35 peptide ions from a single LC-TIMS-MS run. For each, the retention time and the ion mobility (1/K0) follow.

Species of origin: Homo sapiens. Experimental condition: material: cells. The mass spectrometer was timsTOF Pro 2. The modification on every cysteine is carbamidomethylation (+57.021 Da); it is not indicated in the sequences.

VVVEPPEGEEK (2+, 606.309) RT 44.7 min; 1/K0 = 0.896
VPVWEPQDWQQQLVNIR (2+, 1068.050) RT 103.1 min; 1/K0 = 1.178
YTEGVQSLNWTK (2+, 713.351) RT 67.4 min; 1/K0 = 0.960
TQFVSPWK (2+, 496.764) RT 63.9 min; 1/K0 = 0.816
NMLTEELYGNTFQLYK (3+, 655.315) RT 101.7 min; 1/K0 = 0.907
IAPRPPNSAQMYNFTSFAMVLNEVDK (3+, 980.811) RT 107.1 min; 1/K0 = 1.052
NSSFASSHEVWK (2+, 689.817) RT 46.8 min; 1/K0 = 0.945
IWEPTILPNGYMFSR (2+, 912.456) RT 103.5 min; 1/K0 = 1.086
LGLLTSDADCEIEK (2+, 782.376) RT 75.8 min; 1/K0 = 1.047
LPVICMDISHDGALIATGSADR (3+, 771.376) RT 94.6 min; 1/K0 = 0.933
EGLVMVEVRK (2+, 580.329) RT 52.9 min; 1/K0 = 0.891
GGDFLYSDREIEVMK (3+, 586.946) RT 79.3 min; 1/K0 = 0.819
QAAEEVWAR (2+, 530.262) RT 47.3 min; 1/K0 = 0.834
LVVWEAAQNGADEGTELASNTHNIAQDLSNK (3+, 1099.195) RT 96.9 min; 1/K0 = 1.068
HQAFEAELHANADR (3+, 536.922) RT 42.7 min; 1/K0 = 0.835
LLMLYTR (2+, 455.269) RT 69.8 min; 1/K0 = 0.803
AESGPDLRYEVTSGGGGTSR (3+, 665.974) RT 52.7 min; 1/K0 = 0.846
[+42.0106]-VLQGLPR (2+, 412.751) RT 49.1 min; 1/K0 = 0.827
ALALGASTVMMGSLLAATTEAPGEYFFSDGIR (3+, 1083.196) RT 118.5 min; 1/K0 = 1.238
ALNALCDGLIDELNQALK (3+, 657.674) RT 110.0 min; 1/K0 = 0.908
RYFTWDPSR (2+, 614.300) RT 60.5 min; 1/K0 = 0.884
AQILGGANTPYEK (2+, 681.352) RT 54.3 min; 1/K0 = 0.950
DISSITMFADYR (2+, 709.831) RT 96.1 min; 1/K0 = 0.972
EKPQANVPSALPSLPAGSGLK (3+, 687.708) RT 76.8 min; 1/K0 = 0.917
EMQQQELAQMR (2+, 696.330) RT 50.7 min; 1/K0 = 0.935
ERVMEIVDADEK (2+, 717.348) RT 54.5 min; 1/K0 = 0.960
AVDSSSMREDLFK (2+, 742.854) RT 61.1 min; 1/K0 = 1.004
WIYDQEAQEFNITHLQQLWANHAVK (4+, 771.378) RT 104.5 min; 1/K0 = 0.972
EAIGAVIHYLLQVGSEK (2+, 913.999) RT 108.8 min; 1/K0 = 1.183
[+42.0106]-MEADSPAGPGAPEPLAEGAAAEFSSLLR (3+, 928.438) RT 115.8 min; 1/K0 = 1.125
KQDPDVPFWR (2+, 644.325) RT 65.7 min; 1/K0 = 0.884
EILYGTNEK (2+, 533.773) RT 43.2 min; 1/K0 = 0.847
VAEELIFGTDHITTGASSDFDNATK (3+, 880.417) RT 89.8 min; 1/K0 = 0.970
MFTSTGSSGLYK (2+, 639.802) RT 56.1 min; 1/K0 = 0.912
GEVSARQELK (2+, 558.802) RT 13.2 min; 1/K0 = 0.861